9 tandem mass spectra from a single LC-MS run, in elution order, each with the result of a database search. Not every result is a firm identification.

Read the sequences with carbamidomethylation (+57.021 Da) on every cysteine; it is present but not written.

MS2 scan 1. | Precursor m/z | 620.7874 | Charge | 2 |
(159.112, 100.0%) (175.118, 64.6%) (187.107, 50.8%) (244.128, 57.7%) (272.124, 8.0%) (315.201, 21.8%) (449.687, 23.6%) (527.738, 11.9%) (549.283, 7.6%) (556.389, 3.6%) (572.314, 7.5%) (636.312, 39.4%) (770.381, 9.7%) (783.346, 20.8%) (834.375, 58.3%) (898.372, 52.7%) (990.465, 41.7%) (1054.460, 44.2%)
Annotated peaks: 175.118 y1, 549.283 y4, 636.312 y5, 783.346 y6, 898.372 y7, 449.687 y7^2, 1054.460 y9, 527.738 y9^2, 187.107 b2, 244.128 b3, 572.314 y5-64, 834.375 y7-64, 990.465 y9-64, 159.112 a2, 272.124 int. GVD
Putative IDs: {"SVGVDM[Oxidation]SNM[Oxidation]IR": 0.99}
Elemental formula: C48H85N15O19S2 | Error: +1.2 ppm | Cleavages seen: 7 of 10 | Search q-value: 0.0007 | Precursor neutral mass: 1239.560 Da

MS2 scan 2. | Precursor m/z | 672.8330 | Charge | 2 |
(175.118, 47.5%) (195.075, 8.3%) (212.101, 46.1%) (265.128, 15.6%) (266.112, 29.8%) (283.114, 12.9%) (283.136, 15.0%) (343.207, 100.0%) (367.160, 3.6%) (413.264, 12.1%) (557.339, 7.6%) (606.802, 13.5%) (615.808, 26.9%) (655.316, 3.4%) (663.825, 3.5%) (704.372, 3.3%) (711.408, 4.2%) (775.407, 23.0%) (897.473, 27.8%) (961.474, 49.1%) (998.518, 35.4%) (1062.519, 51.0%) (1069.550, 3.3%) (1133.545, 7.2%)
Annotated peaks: 175.118 y1, 343.207 y3, 557.339 y5, 704.372 y6, 775.407 y7, 961.474 y9, 1062.519 y10, 1133.545 y11, 615.808 y12^2, 212.101 b2, 283.136 b3, 711.408 y7-64, 897.473 y9-64, 998.518 y10-64, 606.802 y12-18^2, 195.075 b2-17, 265.128 b3-18, 266.112 b3-17, 367.160 b4-17, 663.825 prec-18^2
Putative IDs: {"NPATGEAM[Oxidation]TIPAR": 0.99}
Elemental formula: C55H93N17O20S | Error: +0.8 ppm | Cleavages seen: 9 of 12 | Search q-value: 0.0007 | Precursor neutral mass: 1343.651 Da

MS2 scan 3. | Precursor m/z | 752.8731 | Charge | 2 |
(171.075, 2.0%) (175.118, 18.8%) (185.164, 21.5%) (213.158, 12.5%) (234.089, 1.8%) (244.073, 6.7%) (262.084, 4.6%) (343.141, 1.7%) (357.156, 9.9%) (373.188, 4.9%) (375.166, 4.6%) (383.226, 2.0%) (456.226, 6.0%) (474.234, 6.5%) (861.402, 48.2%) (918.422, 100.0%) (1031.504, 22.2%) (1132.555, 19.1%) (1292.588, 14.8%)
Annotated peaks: 175.118 y1, 861.402 y8, 918.422 y9, 1031.504 y10, 1132.555 y11, 1292.588 y12, 213.158 b2, 373.188 b3, 474.234 b4, 456.226 b4-18, 185.164 a2, 234.089 int. CT-28, 244.073 int. CT-18, 262.084 int. CT, 357.156 int. CTL-18, 375.166 int. CTL
Putative IDs: {"IVCTLGPSANTTDR": 0.90}
Elemental formula: C61H105N19O23S | Error: -2.3 ppm | Cleavages seen: 6 of 13 | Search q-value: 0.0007 | Precursor neutral mass: 1503.732 Da

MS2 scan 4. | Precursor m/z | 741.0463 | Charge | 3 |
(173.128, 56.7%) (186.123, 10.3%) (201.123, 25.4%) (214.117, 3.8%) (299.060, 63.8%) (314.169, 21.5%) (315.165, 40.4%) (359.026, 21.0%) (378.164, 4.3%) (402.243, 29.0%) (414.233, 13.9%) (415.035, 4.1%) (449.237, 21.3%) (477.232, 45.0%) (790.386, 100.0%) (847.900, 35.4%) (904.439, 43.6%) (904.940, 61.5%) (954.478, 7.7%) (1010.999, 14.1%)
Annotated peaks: 402.243 y3, 790.386 y13^2, 847.900 y14^2, 904.439 y15^2, 1010.999 y17^2, 201.123 b2, 315.165 b3, 414.233 b4, 173.128 a2, 186.123 int. NV-28, 214.117 int. NV, 904.940 y15^2+i
Putative IDs: {"SINVLDPTSELSRYEDQVR": 0.90}
Elemental formula: C94H153N27O35 | Error: +6.7 ppm | Cleavages seen: 6 of 18 | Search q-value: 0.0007 | Precursor neutral mass: 2220.117 Da

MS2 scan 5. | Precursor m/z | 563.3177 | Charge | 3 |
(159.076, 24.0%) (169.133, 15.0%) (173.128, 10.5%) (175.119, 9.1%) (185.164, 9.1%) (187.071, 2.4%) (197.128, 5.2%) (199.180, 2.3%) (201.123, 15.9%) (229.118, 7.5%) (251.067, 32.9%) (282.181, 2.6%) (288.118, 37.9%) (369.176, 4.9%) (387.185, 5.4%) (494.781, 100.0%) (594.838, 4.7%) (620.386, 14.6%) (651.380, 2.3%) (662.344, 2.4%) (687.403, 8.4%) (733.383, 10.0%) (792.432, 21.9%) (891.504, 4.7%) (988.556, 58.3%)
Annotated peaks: 175.119 y1, 620.386 y5, 792.432 y7, 891.504 y8, 988.556 y9, 494.781 y9^2, 594.838 y11^2, 651.380 y12^2, 159.076 b2, 288.118 b3, 387.185 b4, 369.176 b4-18, 169.133 int. PV-28, 173.128 int. LS-28, 187.071 int. GE, 197.128 int. PV, 201.123 int. LS, 229.118 int. EV
Putative IDs: {"TGEVLSIPVGDKFLGR": 0.99}
Elemental formula: C76H126N20O23 | Error: +0.5 ppm | Cleavages seen: 9 of 15 | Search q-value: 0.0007 | Precursor neutral mass: 1686.931 Da

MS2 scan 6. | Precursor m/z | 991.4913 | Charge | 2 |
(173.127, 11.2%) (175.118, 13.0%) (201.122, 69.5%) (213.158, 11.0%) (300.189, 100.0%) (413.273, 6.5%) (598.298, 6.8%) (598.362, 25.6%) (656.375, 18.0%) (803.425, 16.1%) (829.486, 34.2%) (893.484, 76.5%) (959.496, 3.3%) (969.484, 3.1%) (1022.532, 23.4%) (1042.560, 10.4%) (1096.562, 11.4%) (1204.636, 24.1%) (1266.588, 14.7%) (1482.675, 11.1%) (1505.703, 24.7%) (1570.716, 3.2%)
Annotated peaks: 175.118 y1, 598.298 y4, 893.484 y7, 1022.532 y8, 1266.588 y10, 1482.675 y12, 201.122 b2, 300.189 b3, 413.273 b4, 829.486 y7-64, 1505.703 y13-64, 173.127 a2, 213.158 int. LV
Putative IDs: {"SLVLSSEEDEPVVM[Oxidation]YLR": 0.99}
Elemental formula: C86H140N20O31S | Error: -1.7 ppm | Cleavages seen: 9 of 16 | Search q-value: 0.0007 | Precursor neutral mass: 1980.968 Da

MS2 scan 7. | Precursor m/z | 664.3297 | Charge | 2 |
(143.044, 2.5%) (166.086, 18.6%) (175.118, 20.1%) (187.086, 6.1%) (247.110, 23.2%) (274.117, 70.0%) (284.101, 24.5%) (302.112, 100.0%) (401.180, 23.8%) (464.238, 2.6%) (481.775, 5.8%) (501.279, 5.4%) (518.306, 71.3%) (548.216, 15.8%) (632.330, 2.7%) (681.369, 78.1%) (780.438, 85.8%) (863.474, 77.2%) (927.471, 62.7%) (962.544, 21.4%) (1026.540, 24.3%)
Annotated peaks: 175.118 y1, 518.306 y4, 681.369 y5, 780.438 y6, 927.471 y7, 464.238 y7^2, 1026.540 y8, 302.112 b2, 401.180 b3, 548.216 b4, 501.279 y4-17, 863.474 y7-64, 962.544 y8-64, 284.101 b2-18, 274.117 a2, 632.330 prec-64^2, 247.110 int. VM[Oxidation]
Putative IDs: {"DWVM[Oxidation]VYPFVR": 0.99}
Elemental formula: C64H90N14O15S | Error: +1.3 ppm | Cleavages seen: 6 of 9 | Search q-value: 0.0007 | Precursor neutral mass: 1326.645 Da

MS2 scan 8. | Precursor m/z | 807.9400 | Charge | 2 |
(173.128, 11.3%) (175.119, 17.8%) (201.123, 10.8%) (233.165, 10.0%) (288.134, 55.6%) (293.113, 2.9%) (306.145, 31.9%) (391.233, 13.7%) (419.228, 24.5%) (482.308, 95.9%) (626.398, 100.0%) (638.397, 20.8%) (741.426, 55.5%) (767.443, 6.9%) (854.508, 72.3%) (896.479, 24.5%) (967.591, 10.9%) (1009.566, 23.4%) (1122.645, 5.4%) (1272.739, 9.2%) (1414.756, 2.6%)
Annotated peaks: 175.119 y1, 482.308 y4, 638.397 y6, 767.443 y7, 896.479 y8, 1009.566 y9, 1122.645 y10, 1414.756 y12, 201.123 b2, 173.128 a2
Putative IDs: {"TVYELIEEGVPPLR": 0.50, "TVYELLEEGVPPLR": 0.50}
Precursor neutral mass: 1613.865 Da

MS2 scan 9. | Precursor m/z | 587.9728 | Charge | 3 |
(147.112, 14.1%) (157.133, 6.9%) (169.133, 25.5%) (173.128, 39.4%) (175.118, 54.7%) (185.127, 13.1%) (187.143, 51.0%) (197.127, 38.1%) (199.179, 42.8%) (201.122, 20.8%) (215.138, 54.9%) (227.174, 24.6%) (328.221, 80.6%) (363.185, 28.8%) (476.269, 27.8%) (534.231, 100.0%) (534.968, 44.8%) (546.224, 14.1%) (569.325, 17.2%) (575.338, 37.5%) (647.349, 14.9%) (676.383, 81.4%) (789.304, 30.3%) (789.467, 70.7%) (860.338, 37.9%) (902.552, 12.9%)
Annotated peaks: 147.112 y1, 363.185 y3, 476.269 y4, 575.338 y5, 676.383 y6, 789.467 y7, 902.552 y8, 546.224 b5, 789.304 b7, 860.338 b8, 328.221 int. LIT
Putative IDs: {"M[Oxidation]PSDVQDALITVLSEK": 0.99}
Elemental formula: C75H128N18O28S | Error: +5.6 ppm | Cleavages seen: 9 of 15 | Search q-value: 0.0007 | Precursor neutral mass: 1760.897 Da

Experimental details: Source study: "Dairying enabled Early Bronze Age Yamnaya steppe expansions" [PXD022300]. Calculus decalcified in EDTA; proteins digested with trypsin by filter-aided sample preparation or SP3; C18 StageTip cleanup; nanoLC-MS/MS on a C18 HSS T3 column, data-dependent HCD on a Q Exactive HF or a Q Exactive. Proteins were subjected to digestion with trypsin. Acquisition instrument: Q Exactive HF.